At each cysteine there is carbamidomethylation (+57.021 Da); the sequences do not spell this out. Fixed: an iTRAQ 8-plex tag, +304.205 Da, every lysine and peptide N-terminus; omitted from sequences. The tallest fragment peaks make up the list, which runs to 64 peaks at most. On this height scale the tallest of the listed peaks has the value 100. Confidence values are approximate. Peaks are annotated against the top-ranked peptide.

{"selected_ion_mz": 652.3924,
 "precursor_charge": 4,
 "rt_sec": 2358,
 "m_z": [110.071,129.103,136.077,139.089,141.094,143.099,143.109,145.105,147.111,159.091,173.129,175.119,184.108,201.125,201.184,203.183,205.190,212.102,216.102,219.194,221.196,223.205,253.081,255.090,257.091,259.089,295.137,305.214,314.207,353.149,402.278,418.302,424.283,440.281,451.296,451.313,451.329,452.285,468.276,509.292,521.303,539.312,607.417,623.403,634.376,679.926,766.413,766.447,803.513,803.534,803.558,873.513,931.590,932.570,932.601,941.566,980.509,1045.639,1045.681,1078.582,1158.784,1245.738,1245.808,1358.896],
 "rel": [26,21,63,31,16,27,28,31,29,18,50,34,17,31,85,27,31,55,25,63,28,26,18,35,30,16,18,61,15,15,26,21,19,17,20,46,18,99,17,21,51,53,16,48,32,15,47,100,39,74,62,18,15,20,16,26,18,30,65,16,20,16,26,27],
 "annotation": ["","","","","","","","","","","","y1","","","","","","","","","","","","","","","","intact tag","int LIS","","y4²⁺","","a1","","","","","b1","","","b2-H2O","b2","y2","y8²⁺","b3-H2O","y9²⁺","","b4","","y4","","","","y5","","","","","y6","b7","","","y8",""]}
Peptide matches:
- FSLNPNTGLISILEPVKR (99%)
Modified residues: only the fixed ones; Formula: C105[13C]14H200N30[15N]2O32; Theoretical neutral mass: 2605.5417 Da; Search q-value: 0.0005; Protein match: FAT atypical cadherin 1 (FAT1, A0ABI7X635); Protein positions: 409-426; Protein's organism: Felis catus; Precursor neutral mass: 2605.540 Da; Residues the ladder does not order: L3-N4, P5-T7, G8-L9, S11-I12, P15-V16

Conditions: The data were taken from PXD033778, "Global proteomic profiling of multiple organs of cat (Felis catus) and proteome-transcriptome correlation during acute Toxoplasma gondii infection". The sample was sourced from Felis catus. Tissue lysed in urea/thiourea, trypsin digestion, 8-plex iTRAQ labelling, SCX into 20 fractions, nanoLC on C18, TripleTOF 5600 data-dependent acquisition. Experimental condition: time: 7 days post-infection. The digestion used trypsin. MS used: TripleTOF 5600.